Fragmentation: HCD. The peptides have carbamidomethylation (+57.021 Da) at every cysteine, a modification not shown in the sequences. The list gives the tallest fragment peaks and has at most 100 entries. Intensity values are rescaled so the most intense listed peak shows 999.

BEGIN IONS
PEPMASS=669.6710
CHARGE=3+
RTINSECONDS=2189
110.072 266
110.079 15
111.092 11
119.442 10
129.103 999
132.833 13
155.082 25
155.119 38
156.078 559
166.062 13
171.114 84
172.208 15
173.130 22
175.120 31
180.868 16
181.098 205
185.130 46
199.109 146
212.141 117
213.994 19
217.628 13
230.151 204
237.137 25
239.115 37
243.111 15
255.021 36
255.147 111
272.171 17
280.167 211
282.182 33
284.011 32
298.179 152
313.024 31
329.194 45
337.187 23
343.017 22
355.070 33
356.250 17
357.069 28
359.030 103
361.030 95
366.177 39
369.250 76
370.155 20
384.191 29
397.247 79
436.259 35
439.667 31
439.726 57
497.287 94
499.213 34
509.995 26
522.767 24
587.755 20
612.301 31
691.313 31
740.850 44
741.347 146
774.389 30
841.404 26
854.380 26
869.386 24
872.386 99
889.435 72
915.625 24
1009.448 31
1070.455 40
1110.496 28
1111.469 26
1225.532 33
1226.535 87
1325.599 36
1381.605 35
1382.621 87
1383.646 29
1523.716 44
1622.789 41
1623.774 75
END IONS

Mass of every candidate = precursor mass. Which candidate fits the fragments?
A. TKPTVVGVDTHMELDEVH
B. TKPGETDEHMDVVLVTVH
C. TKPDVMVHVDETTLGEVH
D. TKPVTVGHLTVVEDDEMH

A: TKPTVVGVDTHMELDEVH. b and y ions matched in the spectrum: 15 for A, 5 for B, 6 for C and 6 for D.

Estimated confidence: confident
Peak identities: {"imm. H": 110.072, "y_1": 156.078, "b_2-18": 212.141, "b_2": 230.151, "y_2-18": 237.137, "y_2": 255.147, "internal PTV-18": 280.167, "internal PTV": 298.179, "y_3-18": 366.177, "internal THM": 370.155, "y_3": 384.191, "internal PTVV": 397.247, "y_4": 499.213, "y_5": 612.301, "y_12^2+": 691.313, "y_13^2+": 740.850, "y_6": 741.347, "y_7-18": 854.380, "y_7": 872.386, "y_16^2+": 889.435, "y_8": 1009.448, "y_9": 1110.496, "y_10": 1225.532, "y_12": 1381.605}